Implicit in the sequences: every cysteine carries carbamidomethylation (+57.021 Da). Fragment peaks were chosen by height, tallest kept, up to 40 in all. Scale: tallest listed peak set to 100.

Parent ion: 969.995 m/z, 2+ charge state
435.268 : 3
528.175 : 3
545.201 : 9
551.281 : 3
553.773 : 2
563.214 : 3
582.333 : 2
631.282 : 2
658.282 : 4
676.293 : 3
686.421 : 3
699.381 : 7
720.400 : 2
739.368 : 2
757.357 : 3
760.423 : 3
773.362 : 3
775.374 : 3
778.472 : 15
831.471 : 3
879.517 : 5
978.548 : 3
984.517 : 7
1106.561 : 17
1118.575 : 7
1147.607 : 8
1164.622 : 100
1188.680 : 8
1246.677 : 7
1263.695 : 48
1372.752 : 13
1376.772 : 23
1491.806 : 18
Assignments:
  435.268 y3
  582.333 y4
  778.472 y6
  879.517 y7
  1164.622 y10
  1263.695 y11
  1376.772 y12
  1491.806 y13
  563.214 b5
  676.293 b6
  775.374 b7
  1147.607 y10-NH3
  1246.677 y11-NH3
  545.201 b5-H2O
  658.282 b6-H2O
  757.357 b7-H2O
Top hit: EGNFDLVGNNTPVFFIR (prob. 0.99)
Chemical formula: C89H131N23O26
Theoretical neutral mass: 1937.9636 Da
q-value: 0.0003
Measured neutral mass: 1937.975 Da
Order taken from the database: E1-F4, G8-N10, P12-V13, F15-R17

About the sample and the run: Organism(s): Arabidopsis thaliana. Recorded for this sample: strain: Col-0; time: 2.5 weeks growth; medium: soil, 16 hour photoperiod. The peptides result from digestion with trypsin. Mass spectrometer used: Q Exactive.